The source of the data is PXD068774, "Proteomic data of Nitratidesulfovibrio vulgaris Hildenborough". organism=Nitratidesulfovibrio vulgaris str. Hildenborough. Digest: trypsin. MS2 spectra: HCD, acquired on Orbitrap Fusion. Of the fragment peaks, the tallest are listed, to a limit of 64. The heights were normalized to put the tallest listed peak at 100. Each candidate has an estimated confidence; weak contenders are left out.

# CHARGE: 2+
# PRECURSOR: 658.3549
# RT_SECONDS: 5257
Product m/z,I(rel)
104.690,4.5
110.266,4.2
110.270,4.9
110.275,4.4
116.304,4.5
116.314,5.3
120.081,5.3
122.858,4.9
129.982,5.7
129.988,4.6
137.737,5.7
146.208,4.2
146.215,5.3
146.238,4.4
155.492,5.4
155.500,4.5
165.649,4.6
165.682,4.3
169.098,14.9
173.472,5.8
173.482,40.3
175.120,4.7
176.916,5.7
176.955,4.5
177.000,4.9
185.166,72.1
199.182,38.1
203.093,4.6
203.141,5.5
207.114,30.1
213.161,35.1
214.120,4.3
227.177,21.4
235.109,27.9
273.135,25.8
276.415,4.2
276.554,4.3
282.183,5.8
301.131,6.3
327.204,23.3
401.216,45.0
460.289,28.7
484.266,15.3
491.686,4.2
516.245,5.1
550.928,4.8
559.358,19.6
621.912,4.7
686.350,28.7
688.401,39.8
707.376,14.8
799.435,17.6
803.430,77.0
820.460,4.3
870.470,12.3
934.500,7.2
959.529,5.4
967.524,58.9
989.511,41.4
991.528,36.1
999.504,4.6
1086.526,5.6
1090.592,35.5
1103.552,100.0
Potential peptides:
#1 LVNWDEVATRL | high
PTMs: none; Formula: C59H94N16O18; Precursor mass error: +1.6 ppm; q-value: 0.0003; From protein: Superoxide dismutase (sodB, Q729E1); Location: 186-196; Residues the ladder does not order: L1-V2, A8-L11
Fragment annotation:
ion	m/z
a2	185.17
b2	213.16
internal-VN	214.12
internal-NW-CO	273.14
internal-NW	301.13
b3	327.20
y4	460.29
y5	559.36
y6	688.40
y7	803.43
y8	989.51
y9-NH3	1086.53
y9	1103.55
Probable second peptide in the scan: SFLPALGIDPER [z=2] - y1 175.12, b2 235.11, y3 401.22, y4 516.25, y6 686.35, y7 799.44, y8 870.47, y9 967.52